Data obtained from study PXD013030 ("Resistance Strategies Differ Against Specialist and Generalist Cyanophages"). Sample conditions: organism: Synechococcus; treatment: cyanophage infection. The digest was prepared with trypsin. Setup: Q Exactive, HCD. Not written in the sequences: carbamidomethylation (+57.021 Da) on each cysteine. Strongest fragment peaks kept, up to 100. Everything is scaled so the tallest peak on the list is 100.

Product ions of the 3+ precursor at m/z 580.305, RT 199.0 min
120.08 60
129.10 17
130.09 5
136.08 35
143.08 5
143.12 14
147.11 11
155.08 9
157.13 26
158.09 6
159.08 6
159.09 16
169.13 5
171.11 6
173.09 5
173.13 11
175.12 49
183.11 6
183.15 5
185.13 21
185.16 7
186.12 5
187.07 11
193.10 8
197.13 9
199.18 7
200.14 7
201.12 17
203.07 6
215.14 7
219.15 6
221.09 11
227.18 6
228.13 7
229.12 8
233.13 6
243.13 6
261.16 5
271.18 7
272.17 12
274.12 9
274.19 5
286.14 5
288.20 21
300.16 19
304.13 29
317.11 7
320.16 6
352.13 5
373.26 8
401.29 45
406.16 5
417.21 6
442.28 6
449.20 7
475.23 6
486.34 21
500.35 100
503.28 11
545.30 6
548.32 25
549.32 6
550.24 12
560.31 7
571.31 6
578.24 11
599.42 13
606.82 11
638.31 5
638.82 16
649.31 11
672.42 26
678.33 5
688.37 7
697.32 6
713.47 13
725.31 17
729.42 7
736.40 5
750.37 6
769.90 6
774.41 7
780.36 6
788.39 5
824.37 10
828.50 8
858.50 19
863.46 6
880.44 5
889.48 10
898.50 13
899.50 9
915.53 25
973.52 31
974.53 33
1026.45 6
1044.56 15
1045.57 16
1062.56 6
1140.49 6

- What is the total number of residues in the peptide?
  15 residues in total.

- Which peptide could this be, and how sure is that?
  {"YGVEEFVSDNVVILR": "firm"}

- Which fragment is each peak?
  120.08  imm. F
136.08  imm. Y
158.09  y1-NH3
175.12  y1
193.10  a2
221.09  b2
271.18  y2-NH3
286.14  int. GVE
288.20  y2
317.11  int. SDN
320.16  b3
401.29  y3
406.16  int. EEF
449.20  b4
500.35  y4
578.24  b5
599.42  y5
697.32  a6
713.47  y6
725.31  b6
824.37  b7
828.50  y7
898.50  y8-NH3
915.53  y8
1026.45  b9
1140.49  b10

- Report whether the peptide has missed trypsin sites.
  Count: 0.

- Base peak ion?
  The signal at m/z 500.35 corresponds to y4, namely the last 4 residues (VILR), charge 1+.